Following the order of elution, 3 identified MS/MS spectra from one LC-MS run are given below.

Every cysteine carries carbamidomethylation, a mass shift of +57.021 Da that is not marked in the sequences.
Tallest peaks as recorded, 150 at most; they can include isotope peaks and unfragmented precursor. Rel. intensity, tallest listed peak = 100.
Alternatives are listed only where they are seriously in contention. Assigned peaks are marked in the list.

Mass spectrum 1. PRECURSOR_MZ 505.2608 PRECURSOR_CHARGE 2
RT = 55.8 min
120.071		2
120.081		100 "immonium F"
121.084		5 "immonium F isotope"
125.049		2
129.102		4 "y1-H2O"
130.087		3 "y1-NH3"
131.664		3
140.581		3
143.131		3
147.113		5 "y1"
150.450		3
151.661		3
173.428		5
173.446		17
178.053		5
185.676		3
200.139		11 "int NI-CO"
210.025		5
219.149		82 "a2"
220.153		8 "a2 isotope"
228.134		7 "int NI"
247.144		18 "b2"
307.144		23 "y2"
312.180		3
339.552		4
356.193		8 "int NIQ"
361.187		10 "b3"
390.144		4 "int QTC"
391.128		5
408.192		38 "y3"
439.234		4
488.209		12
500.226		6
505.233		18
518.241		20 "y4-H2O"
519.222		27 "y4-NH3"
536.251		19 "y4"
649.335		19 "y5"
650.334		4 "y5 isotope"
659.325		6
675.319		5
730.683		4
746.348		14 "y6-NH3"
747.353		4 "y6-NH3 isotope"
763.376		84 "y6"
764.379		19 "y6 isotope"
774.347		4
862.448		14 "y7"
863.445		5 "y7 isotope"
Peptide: FVNIQTCK
Probability correct: 99%
Mods: only the fixed ones
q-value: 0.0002

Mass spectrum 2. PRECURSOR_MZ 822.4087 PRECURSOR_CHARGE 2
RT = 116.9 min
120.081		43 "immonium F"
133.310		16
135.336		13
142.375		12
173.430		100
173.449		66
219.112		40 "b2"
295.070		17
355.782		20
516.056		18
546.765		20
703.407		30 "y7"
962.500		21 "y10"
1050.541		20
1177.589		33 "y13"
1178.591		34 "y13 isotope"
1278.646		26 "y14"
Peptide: FAFTGASGMAGDLVATK
Probability correct: 90%
Mods: none
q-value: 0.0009

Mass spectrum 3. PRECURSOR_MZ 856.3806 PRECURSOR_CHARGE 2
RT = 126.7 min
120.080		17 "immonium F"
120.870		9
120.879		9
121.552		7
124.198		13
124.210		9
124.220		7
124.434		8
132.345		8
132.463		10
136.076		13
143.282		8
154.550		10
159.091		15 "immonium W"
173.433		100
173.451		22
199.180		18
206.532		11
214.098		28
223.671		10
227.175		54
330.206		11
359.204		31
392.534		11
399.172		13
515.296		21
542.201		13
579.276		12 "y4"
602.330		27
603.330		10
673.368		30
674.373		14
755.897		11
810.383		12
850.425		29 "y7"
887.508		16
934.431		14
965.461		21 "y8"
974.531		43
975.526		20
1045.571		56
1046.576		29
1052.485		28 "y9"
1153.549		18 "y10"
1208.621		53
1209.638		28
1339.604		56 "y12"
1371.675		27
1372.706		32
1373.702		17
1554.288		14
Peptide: WWGETSDGTLFCPR
Probability correct: 90%
Mods: only the fixed ones
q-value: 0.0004

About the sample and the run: The sample analysed here came from Mus musculus. Immunoprecipitation of SLX/SLXL1 from mouse testis lysate followed by mass spectrometry. Testes from wild type, Slx knockout, Slxl1 knockout and double knockout males were compared to identify interacting proteins. Testis lysate IP with SLX/SLXL1 antibody on protein A Dynabeads, on-bead trypsin digestion, C18 desalting, nano LC (C18 50 cm, 180 min gradient), Orbitrap Fusion, data-dependent CID. The sample: material: testis lysate; treatment: SLX/SLXL1 antibody immunoprecipitation. For digestion, trypsin was used. Peptide fragmentation: HCD.